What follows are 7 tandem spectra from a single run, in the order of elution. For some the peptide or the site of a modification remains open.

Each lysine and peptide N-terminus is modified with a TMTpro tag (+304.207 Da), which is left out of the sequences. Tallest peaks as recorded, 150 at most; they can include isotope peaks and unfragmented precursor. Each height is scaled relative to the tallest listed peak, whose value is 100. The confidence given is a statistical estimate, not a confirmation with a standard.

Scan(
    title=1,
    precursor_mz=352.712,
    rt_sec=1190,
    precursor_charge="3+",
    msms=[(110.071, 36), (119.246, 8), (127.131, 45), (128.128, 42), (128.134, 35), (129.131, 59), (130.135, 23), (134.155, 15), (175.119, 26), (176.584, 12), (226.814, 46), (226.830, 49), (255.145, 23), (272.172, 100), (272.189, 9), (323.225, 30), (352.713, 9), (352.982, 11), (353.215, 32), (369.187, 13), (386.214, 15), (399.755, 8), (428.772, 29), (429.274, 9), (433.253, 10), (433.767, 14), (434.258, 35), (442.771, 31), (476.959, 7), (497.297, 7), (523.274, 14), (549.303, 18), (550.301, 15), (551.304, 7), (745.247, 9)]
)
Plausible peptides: no reliable match

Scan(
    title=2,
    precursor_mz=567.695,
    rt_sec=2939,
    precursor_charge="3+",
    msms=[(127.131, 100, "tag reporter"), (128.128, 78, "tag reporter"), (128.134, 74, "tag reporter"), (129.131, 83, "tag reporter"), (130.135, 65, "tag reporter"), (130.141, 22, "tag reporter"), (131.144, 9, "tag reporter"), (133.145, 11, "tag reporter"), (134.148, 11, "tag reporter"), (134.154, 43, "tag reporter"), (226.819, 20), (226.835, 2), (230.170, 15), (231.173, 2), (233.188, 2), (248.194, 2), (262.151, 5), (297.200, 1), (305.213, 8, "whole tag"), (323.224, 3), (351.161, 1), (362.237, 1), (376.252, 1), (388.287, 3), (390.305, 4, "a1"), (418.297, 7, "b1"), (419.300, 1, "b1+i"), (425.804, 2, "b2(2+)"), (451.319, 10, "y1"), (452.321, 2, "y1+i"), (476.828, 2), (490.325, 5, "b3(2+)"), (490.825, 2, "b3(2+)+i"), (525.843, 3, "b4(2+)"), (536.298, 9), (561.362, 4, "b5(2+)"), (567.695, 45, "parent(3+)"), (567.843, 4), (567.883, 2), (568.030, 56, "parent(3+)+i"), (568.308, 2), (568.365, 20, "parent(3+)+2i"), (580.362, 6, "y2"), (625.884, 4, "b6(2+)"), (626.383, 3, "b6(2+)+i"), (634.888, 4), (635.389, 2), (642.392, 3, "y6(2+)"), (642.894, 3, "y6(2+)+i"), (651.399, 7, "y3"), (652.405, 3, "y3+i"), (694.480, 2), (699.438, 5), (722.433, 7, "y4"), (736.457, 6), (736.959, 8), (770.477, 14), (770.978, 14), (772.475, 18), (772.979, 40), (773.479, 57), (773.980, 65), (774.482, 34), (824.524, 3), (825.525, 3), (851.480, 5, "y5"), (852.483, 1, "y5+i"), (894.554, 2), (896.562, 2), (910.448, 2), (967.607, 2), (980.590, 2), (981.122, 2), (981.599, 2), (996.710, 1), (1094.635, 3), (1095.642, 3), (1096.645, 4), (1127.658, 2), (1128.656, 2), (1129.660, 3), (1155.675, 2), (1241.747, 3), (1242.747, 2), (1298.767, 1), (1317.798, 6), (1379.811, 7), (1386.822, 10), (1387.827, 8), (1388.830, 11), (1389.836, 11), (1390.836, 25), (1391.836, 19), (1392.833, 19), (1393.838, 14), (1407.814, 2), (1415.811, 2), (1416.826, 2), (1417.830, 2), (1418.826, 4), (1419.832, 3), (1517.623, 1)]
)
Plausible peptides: {"LKEAAEK": 0.90}

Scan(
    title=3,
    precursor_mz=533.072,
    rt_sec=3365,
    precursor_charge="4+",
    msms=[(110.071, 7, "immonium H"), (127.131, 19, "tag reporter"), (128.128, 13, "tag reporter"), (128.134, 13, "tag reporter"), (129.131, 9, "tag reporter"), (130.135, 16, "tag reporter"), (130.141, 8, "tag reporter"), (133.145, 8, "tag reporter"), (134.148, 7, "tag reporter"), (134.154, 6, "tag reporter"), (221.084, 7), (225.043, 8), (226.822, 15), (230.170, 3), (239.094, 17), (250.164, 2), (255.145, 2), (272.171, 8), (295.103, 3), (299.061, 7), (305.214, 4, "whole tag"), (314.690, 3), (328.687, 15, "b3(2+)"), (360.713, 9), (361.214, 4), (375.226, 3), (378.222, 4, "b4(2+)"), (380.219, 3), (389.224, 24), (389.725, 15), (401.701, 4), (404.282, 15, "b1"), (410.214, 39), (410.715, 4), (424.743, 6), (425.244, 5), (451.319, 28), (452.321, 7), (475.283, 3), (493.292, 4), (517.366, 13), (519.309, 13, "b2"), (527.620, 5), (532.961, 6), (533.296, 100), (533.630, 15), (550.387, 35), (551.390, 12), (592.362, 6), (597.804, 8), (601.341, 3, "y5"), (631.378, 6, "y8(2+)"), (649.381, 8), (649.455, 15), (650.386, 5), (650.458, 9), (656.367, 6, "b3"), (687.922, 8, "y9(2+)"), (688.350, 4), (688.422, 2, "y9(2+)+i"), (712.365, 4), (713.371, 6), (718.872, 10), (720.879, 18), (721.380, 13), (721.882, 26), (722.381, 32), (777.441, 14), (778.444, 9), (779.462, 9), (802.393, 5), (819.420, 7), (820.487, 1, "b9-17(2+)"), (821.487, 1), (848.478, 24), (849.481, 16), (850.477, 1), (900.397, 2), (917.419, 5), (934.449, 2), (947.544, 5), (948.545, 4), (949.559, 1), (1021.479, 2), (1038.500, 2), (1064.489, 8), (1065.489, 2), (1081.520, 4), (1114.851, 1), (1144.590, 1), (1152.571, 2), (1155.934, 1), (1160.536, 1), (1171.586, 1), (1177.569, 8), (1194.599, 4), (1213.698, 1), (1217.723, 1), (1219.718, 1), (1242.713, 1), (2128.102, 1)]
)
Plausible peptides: {"VDHVILKDQNLAR": 0.75}
Probably co-isolated: STVGAGAVVVK (3+), giving 451.319 = y1, 493.292 = b2, 550.387 = y2, 592.362 = b3, 649.381 = b4, 649.455 = y3, 777.441 = b6, 848.478 = b7, 947.544 = b8

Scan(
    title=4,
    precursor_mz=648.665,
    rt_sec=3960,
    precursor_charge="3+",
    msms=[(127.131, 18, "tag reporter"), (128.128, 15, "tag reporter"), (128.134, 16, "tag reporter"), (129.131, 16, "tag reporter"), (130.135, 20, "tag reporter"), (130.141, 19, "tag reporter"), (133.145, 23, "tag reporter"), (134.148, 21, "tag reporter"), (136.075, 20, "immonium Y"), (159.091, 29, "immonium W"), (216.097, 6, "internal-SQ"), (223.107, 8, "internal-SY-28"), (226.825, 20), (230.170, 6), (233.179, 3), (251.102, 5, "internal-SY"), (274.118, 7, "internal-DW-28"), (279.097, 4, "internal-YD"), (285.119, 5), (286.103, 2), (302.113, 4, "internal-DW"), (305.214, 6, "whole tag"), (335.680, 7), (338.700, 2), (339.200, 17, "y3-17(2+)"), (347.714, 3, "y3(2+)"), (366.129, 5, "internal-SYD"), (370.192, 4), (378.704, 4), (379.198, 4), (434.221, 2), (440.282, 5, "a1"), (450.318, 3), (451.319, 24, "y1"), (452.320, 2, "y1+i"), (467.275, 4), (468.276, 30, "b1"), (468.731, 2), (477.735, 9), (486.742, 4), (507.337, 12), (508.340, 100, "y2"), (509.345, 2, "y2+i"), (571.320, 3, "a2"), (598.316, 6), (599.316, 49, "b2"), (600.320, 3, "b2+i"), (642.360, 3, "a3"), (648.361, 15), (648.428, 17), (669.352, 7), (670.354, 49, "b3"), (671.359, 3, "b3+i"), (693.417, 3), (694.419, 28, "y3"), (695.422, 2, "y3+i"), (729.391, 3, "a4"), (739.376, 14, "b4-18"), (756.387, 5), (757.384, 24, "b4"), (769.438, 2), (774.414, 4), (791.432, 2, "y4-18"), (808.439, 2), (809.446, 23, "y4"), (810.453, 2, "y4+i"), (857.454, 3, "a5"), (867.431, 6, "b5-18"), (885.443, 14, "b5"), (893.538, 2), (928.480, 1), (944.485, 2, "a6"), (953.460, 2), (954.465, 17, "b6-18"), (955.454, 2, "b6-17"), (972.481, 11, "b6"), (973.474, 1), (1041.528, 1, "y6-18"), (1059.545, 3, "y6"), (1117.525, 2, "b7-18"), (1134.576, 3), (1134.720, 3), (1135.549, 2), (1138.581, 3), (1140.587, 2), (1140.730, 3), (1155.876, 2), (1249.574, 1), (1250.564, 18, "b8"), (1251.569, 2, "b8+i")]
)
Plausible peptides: {"YMASQSYDWGK": 0.99}

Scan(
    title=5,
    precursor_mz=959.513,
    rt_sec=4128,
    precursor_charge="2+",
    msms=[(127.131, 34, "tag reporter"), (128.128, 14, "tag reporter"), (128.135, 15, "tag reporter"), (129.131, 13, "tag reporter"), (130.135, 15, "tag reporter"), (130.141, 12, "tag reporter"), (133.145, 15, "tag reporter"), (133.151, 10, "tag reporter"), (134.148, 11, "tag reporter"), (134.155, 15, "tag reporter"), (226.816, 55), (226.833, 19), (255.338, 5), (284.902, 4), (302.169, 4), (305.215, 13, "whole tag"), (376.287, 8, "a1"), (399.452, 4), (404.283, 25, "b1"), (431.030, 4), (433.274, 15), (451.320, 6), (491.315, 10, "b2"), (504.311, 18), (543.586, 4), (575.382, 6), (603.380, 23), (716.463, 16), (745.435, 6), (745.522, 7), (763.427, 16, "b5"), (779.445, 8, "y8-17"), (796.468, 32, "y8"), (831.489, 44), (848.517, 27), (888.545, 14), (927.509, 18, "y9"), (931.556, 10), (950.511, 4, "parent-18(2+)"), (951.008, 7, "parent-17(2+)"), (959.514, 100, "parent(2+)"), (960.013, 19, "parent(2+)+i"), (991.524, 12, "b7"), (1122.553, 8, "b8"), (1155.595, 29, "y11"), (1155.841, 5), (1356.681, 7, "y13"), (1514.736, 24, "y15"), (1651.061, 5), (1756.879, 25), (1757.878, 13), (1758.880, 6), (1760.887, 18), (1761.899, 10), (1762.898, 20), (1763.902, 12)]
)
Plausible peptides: {"VSASNPMMPPSIGAVR": 0.90}

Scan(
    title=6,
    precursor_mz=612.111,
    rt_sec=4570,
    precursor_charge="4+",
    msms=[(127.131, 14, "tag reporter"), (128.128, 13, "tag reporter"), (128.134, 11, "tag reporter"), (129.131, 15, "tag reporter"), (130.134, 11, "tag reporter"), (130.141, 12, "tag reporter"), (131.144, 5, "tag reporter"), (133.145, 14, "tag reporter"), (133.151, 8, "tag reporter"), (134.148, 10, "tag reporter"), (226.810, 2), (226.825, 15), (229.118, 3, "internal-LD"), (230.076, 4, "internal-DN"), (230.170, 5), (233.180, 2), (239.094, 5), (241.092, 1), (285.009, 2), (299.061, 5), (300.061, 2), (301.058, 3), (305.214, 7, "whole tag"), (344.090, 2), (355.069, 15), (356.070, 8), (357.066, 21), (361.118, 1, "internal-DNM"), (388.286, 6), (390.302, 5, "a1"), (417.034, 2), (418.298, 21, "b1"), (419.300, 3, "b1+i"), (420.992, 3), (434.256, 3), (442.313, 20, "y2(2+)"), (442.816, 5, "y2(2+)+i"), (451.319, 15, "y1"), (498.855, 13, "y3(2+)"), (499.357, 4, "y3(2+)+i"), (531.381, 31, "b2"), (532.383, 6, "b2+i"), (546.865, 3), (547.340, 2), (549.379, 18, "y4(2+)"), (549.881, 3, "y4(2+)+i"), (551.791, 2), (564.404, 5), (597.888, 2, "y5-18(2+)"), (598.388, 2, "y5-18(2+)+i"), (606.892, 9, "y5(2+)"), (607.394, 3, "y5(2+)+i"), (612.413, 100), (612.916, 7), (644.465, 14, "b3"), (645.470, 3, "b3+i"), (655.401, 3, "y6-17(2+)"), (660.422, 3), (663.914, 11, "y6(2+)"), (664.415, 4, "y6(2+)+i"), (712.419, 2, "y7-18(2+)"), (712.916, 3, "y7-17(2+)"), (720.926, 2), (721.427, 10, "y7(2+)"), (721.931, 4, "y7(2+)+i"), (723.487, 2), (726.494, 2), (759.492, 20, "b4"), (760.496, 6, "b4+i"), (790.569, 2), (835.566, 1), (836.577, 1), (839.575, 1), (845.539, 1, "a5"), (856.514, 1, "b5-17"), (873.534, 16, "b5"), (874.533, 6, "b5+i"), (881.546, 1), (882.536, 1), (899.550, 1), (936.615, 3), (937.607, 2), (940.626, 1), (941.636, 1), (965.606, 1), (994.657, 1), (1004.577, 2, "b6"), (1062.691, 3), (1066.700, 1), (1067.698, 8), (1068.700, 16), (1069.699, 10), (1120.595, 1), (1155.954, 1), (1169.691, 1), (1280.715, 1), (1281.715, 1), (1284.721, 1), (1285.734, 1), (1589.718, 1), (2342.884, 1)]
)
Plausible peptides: {"ILLDNMDNDTLKK": 0.99}

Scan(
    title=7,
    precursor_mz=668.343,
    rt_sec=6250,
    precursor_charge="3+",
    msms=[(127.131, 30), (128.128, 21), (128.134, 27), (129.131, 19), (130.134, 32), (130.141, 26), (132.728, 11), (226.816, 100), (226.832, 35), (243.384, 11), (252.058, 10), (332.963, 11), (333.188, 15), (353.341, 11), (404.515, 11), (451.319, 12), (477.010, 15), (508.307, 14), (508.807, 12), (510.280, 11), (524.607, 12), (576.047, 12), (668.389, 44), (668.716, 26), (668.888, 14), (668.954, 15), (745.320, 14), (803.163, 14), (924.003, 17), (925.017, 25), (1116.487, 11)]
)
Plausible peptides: no confident match

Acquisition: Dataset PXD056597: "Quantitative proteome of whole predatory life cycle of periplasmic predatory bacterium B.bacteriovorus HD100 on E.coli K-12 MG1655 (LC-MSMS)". Species: Bdellovibrio bacteriovorus HD100. Recorded for this sample: strain: HD100 and K-12 MG1655; material: cell pellet; genotype: wild type; medium: Ca/HEPES buffer. The protease used was trypsin. Run on Orbitrap Fusion Lumos.